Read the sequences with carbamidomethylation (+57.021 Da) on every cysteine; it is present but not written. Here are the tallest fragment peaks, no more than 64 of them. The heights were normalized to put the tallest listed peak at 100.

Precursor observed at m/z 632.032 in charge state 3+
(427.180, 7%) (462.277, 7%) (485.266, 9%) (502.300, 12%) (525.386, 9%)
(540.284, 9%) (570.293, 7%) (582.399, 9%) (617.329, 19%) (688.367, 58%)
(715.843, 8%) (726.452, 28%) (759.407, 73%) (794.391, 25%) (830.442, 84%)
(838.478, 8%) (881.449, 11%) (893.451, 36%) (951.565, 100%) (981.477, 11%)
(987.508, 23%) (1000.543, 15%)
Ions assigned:
502.300  y4
617.329  y5
688.367  y6
759.407  y7
830.442  y8
1000.543  y10
525.386  b5
582.399  b6
726.452  b8
951.565  b11
Assignment: KVAIIGSGPAGLAAADQLNK [99%]
Calculated mass: 1893.0684 Da
Cleavages seen: 10 of 19

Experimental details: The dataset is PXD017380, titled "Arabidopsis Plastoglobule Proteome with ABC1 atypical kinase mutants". Sample from Arabidopsis thaliana. Sample details: strain: Col-0; time: 2.5 weeks growth; medium: soil, 16 hour photoperiod. Protease: trypsin. Instrument for these spectra: Q Exactive.